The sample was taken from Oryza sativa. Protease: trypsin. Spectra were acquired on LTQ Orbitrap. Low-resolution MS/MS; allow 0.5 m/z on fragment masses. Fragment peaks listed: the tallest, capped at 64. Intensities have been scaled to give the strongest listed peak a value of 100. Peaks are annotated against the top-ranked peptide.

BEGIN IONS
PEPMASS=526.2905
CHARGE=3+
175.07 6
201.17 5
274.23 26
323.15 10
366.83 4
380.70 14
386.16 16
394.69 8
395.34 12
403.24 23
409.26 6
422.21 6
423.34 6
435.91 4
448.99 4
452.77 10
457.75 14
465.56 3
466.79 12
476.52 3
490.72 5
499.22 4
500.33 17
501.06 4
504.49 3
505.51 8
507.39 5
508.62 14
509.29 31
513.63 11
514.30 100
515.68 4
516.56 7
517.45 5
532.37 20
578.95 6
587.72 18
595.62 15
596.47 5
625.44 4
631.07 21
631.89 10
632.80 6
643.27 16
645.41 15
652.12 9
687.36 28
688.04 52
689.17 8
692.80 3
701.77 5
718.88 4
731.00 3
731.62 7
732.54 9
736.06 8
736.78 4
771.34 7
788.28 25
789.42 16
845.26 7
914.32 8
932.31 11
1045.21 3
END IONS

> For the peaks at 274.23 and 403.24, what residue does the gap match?
The spacing comes out at 129.01. That corresponds to glutamate (E), residue mass 129.04.

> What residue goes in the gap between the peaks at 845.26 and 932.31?
The observed gap, 87.05, agrees with the residue mass of serine (S), 87.03.

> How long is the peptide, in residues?
It contains 14 residues.

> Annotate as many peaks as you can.
175.07 = y1, 274.23 = y2, 323.15 = y5(2+), 366.83 = y6(2+), 394.69 = b7(2+), 403.24 = y3, 457.75 = b9-H2O(2+), 466.79 = b9(2+), 514.30 = b10-H2O(2+) or y4-H2O, 532.37 = y4, 587.72 = b11(2+), 643.27 = b12-H2O(2+), 645.41 = y5, 701.77 = b13(2+), 732.54 = y6, 788.28 = b7, 845.26 = b8, 932.31 = b9

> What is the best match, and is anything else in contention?
FFHSLGVGSIEEVR (prob. 99%)

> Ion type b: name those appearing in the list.
b7, b8, b9, b11 and b13.

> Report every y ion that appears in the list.
y1, y2, y3, y4, y5 and y6.

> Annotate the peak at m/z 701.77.
The ion observed at m/z 701.77 is b13(2+). It represents the first 13 residues (FFHSLGVGSIEEV), charge 2+.